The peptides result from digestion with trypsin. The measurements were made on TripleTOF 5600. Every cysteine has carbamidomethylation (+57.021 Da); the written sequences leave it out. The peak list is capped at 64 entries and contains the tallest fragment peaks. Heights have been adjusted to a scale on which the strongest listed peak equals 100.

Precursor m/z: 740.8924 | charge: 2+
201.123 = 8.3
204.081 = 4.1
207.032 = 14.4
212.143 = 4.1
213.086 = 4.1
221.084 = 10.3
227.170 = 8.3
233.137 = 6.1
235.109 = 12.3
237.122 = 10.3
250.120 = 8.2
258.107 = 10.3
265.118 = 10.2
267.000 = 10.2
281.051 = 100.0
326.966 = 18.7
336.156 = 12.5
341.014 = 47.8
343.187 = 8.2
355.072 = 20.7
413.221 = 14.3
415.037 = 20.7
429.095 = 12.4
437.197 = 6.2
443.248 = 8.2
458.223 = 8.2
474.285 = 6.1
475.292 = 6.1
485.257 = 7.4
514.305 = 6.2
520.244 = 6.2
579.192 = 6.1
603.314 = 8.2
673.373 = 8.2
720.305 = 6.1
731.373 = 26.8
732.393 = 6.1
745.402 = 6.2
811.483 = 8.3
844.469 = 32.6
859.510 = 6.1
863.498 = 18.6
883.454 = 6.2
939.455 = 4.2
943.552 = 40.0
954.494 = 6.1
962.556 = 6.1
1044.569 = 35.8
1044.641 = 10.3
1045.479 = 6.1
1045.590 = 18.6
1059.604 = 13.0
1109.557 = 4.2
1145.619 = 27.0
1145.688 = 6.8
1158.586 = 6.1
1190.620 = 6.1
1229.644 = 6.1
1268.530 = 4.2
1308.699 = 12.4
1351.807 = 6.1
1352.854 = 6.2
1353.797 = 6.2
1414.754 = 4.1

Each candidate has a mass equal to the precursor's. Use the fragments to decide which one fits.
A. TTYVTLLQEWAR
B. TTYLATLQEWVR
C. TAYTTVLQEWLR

Answer: C
Matched b and y ions: 0 for A, 0 for B and 10 for C.

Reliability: confident
Assignments: 336.156 -> b3, 437.197 -> b4, 474.285 -> y3, 520.244 -> b5-H2O, 603.314 -> y4, 731.373 -> y5, 732.393 -> prec-NH3++, 844.469 -> y6, 943.552 -> y7, 1044.569 -> y8, 1145.619 -> y9, 1308.699 -> y10